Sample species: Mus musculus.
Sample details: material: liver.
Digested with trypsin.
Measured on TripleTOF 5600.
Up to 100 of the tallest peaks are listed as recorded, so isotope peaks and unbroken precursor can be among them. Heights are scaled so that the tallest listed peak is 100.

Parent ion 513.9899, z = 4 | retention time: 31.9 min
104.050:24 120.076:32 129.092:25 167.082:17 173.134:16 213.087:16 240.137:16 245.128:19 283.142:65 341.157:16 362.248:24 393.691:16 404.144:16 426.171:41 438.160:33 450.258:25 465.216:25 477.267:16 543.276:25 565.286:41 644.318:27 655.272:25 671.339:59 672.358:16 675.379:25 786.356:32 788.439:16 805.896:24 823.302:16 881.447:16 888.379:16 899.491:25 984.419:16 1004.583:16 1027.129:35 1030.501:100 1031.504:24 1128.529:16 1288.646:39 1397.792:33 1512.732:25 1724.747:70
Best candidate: FYDPDQGTVMIDGHDSKK (90%)
Modifications: none; Elemental formula: C89H133N23O31S; Calculated monoisotopic mass: 2051.9259 Da; Backbone bonds with an ion: 7 of 17; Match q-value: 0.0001; From protein: Bile salt export pump (Abcb11, Q9QY30); Residues: 1129-1146; Observed mass: 2051.930 Da; Stretches of unproven order: F1-D3, P4-Q6, G7-T8, M10-I11, G13-H14, D15-K18
Fragment assignments:
1030.501,y9
283.142,a2
671.339,y6
426.171,b3
565.286,y10^2+
644.318,y12^2+
1512.732,y14-18
104.050,M immonium
1031.504,y9 isotope
393.691,y7^2+
477.267,y4
881.447,y8-18